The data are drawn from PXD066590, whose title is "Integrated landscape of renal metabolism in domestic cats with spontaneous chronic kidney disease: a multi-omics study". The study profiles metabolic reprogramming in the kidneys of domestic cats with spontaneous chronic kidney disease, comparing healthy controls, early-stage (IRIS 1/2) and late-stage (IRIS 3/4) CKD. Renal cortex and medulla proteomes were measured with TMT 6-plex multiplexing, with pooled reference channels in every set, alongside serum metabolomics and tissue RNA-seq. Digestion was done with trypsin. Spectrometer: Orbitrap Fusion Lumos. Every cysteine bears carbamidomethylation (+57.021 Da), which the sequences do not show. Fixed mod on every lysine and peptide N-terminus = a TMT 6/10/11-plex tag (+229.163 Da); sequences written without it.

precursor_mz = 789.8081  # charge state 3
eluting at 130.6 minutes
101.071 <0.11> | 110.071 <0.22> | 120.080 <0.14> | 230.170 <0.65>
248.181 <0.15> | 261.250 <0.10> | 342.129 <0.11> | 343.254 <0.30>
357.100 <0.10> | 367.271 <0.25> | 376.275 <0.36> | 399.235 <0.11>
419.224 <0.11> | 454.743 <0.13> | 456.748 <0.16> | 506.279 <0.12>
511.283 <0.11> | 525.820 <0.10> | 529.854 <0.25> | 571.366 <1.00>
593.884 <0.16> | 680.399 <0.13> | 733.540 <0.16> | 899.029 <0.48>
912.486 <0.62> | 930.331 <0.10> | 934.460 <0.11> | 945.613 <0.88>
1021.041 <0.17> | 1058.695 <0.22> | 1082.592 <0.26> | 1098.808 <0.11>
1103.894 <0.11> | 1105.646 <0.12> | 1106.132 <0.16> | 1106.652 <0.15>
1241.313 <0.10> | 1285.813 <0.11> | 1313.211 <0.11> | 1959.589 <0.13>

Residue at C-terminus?
Lysine [K].

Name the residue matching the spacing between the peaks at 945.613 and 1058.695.
gap=113.082; residue=leucine or isoleucine (L/I); residue mass=113.084

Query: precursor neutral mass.
It comes to 2366.402 Da, via (m/z − 1.00728) × 3.

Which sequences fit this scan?
LLDPEDVAVQLPDKK
Confidence: 0.99
Next best: nothing close

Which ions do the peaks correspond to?
571.366: b3, 945.613: y4, 230.170: intact tag, 912.486: b6, 899.029: y12++, 376.275: y1, 343.254: b1, 1082.592: b8, 367.271: y2++, 529.854: y5++, 1058.695: y5, 593.884: y6++, 733.540: y2, 101.071: Imm-Q, 342.129: internal-DPE, 1285.813: y7

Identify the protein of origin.
Utrophin (UTRN, A0ABI7X2K6), residues 230 to 244.